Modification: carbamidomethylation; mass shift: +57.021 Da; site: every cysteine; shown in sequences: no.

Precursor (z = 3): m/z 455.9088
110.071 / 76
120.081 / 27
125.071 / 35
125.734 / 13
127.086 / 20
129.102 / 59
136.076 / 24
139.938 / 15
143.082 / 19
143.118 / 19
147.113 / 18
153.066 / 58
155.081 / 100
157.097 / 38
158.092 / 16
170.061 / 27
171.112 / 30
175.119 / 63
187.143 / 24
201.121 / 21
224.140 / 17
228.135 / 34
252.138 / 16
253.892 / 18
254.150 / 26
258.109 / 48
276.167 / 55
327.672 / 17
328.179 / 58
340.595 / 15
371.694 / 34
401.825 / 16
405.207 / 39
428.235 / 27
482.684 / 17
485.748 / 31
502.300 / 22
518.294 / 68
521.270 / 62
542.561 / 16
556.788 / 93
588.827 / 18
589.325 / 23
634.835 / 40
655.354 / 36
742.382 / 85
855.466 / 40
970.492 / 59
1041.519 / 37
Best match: PGVAADLSHIETR, confident, 99%
Elemental formula: C58H96N18O20; Monoisotopic mass: 1364.7048 Da; Protein's organism: Mus musculus; Neutral mass: 1364.705 Da
Peak labels: {"110.07": "Imm-H", "127.09": "a2", "129.10": "int GV-CO", "143.08": "int AA", "143.12": "int VA-CO", "155.08": "b2", "157.10": "int GV", "158.09": "y1-NH3", "171.11": "int VA", "175.12": "y1", "201.12": "int LS", "228.14": "int GVA", "254.15": "b3", "258.11": "int AAD", "276.17": "y2", "328.18": "y5++", "371.69": "y6++", "405.21": "y3", "428.24": "y7++", "485.75": "y8++", "518.29": "y4", "521.27": "y9++", "556.79": "y10++", "634.84": "y12++", "655.35": "y5", "742.38": "y6", "855.47": "y7", "970.49": "y8", "1041.52": "y9"}

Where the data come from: The study's record names Homo sapiens and Mus musculus. Digestion enzyme: trypsin. Method used for fragmentation: HCD.